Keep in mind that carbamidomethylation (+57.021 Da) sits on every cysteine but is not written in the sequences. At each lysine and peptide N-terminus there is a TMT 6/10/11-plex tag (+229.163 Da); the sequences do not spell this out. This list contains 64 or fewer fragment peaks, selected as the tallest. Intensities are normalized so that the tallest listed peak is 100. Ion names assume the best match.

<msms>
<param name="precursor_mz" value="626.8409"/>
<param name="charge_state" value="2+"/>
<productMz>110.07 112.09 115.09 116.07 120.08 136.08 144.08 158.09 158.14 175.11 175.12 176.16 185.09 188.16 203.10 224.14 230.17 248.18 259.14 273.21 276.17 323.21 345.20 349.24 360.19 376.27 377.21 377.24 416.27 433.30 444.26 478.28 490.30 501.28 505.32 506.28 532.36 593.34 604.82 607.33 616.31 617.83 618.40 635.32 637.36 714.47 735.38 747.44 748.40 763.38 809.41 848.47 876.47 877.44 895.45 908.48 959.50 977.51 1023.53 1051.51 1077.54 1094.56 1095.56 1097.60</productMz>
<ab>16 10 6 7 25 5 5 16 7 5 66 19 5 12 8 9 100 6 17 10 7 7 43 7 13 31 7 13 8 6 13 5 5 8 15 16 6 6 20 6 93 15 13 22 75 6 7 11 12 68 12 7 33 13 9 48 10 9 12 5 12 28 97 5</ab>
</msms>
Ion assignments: y1 +R = 175.12, y2 +T = 276.17, y3 +T = 377.21, y4 +I = 490.30, y5 +F = 637.36, y7 +GD = 809.41, y8 +V = 908.48, b1 +D = 345.20, b2 +V = 444.26, b3 +G = 501.28, b4 +D = 616.31, b5 +F = 763.38, b6 +I = 876.47, b7 +T = 977.51, y1-NH3 = 158.09, y2-NH3 = 259.14, y3-NH3 = 360.19, b7-H2O = 959.50, a2 = 416.27, a5 = 735.38, a6 = 848.47, precursor-H2O++ = 617.83, int(TT-CO) = 175.11, int(TT-H2O) = 185.09, int(TT) = 203.10, imm. R-NH3 = 112.09, imm. F = 120.08, intact tag = 230.17
Best match: DVGDFITTR, near certain
Mods: only the fixed ones | Chemical formula: C52[13C]4H90N13[15N]O18 | Calculated mass: 1251.6662 Da | Bonds covered: 8 of 8 | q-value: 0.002 | Residues whose order the peaks leave open: none

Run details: The specimen is from Nematostella vectensis. Sample details: material: decellularized mesoglea (extracellular matrix). Proteolytic enzyme: trypsin. Run on Q Exactive.